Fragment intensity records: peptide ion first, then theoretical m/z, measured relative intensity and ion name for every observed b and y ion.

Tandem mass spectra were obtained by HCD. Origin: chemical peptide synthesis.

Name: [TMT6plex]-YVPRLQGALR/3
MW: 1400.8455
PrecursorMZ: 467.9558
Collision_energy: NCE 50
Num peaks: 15
175.119 68 y1
288.203 5 y2
359.240 4 y3
373.232 8 b4^2
393.234 100 b1
407.256 2 y7^2
416.262 18 y4
429.774 1 b5^2
455.783 3 y8^2
492.302 53 b2
493.803 3 b6^2
522.314 3 b7^2
544.320 14 y5
657.404 15 y6
1043.620 2 b7

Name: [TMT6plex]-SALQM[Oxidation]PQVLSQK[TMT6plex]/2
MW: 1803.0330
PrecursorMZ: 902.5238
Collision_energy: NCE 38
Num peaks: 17
317.202 40 b1
376.276 54 y1
388.239 80 b2
501.323 76 b3
504.334 28 y2
514.819 2 y7^2
591.366 60 y3
629.382 100 b4
704.450 37 y4
776.417 12 b5
803.519 16 y5
931.577 4 y6
1001.529 2 b7
1028.630 45 y7
1100.597 2 b8
1175.666 1 y8
1213.681 1 b9

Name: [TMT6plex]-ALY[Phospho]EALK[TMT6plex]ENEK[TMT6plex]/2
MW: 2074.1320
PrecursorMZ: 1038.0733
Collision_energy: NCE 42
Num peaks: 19
301.207 100 b1
376.276 45 y1
414.291 57 b2
505.318 18 y2
553.335 3 y5^2
609.877 3 y6^2
619.361 28 y3
645.395 8 y7^2
657.321 17 b3
664.375 4 b7^2
748.404 26 y4
786.364 28 b4
857.401 24 b5
970.485 14 b6
1105.662 13 y5
1218.746 8 y6
1289.783 10 y7
1327.743 4 b7
1418.826 6 y8

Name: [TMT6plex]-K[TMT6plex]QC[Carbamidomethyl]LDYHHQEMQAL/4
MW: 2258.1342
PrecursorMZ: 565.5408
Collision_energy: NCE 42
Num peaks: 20
132.102 34 y1
203.139 12 y2
294.218 3 b1^2
358.247 5 b2^2
438.262 7 b3^2
468.588 1 b7^3
494.804 3 b4^2
514.275 14 b8^3
552.318 100 b5^2
556.961 24 b9^3
587.428 3 b1
599.975 21 b10^3
633.849 40 b6^2
643.655 3 b11^3
702.379 58 b7^2
770.908 4 b8^2
834.938 1 b9^2
1103.628 9 b5
1266.692 6 b6
1403.751 1 b7

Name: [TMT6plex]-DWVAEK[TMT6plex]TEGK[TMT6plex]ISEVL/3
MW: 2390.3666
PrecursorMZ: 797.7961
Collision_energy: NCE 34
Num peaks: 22
132.102 3 y1
231.170 12 y2
345.197 100 b1
531.276 41 b2
594.345 21 b6^2
630.345 33 b3
644.869 9 b7^2
701.382 21 b4
709.390 24 b8^2
737.901 5 b9^2
781.482 22 y10^2
830.425 21 b5
846.003 7 y11^2
881.522 30 y12^2
916.530 5 b10^2
931.056 8 y13^2
973.072 3 b11^2
974.608 19 y7
1016.588 3 b12^2
1024.096 18 y14^2
1103.651 8 y8
1204.699 10 y9

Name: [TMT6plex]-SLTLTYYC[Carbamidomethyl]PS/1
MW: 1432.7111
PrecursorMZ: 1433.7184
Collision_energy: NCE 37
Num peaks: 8
203.103 8 y2
317.202 39 b1
430.286 47 b2
531.334 100 b3
644.418 72 b4
745.466 85 b5
908.529 28 b6
1071.592 11 b7

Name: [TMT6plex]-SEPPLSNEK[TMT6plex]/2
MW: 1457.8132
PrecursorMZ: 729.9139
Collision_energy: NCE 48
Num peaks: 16
317.202 100 b1
376.276 50 y1
446.245 84 b2
458.769 2 y6^2
505.318 19 y2
507.295 5 y7^2
543.298 28 b3
619.361 16 y3
640.350 4 b4
706.393 39 y4
753.434 5 b5
819.477 12 y5
840.466 3 b6
916.530 24 y6
954.509 2 b7
1013.583 18 y7